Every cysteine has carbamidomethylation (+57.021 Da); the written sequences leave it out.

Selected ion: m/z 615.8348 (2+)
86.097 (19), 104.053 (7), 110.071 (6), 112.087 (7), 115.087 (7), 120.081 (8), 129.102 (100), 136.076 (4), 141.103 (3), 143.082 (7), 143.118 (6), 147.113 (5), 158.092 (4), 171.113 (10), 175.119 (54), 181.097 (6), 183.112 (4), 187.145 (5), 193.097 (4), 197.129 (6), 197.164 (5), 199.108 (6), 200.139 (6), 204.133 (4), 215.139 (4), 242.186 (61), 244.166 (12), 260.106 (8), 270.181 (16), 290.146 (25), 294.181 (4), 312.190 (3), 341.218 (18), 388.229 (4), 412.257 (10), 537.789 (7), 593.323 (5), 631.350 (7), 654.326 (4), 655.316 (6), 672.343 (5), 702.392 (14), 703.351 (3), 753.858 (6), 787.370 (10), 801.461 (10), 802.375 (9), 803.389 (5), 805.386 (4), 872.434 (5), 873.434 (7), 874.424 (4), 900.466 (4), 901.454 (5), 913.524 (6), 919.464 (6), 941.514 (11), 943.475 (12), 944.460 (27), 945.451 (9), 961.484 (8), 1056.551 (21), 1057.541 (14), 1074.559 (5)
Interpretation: VIQAFPREDR
Estimated confidence: medium, 75%
Other candidates: none found
Neutral mass: 1229.655 Da
Peak identities: {"175.12": "y_1", "290.15": "y_2", "1056.55": "b_9", "86.10": "imm(L/I)", "341.22": "b_3", "941.51": "b_8", "412.26": "b_4", "120.08": "imm(F)", "112.09": "imm(R-NH3)", "655.32": "y_5-NH3", "913.52": "a_8", "672.34": "y_5", "872.43": "y_7-H2O", "158.09": "y_1-NH3", "654.33": "y_5-H2O"}
Probably co-isolated: AVMQVAAAGTGVR (2+, m/z 615.83): b_2 171.11, y_7 631.35, y_8 702.39, y_9 801.46, b_10 900.47

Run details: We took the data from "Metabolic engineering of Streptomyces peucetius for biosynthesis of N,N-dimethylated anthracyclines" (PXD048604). Organism of origin: Streptomyces peucetius subsp. caesius. The proteins had been digested by trypsin. Acquisition details: instrument Q Exactive HF, fragmentation HCD.